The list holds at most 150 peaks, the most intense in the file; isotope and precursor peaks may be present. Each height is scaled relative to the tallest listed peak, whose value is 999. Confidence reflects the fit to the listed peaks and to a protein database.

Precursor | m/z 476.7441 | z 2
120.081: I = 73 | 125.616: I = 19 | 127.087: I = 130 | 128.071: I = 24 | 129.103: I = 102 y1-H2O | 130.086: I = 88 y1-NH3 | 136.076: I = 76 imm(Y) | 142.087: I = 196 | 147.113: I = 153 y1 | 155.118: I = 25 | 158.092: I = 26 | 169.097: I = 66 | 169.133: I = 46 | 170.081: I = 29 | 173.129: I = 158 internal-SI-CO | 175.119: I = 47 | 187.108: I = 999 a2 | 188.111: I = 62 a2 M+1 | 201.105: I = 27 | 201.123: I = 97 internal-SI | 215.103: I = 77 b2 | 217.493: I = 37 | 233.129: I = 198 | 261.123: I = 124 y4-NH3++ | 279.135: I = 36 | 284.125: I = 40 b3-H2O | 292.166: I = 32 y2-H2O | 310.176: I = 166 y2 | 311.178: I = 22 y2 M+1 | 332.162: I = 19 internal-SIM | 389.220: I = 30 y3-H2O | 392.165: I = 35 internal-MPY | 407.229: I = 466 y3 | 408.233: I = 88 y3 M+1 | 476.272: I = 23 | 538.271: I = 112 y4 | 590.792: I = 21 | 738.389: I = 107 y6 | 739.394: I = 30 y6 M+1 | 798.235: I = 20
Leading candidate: DVSIMPYK
Reliability: 99%
Close rivals: n/a
Chemical formula: C43H69N9O13S
Precursor mass error: +0.1 ppm
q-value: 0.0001
Organism: Proteus mirabilis
Observed mass: 951.474 Da

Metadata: The study covers Candida albicans and Proteus mirabilis HI4320. Experimental condition: strain: HI4320; medium: KBM cell culture medium; treatment: none (unconditioned medium); time: 5 h. Digest: trypsin. Source instrument: Q Exactive HF.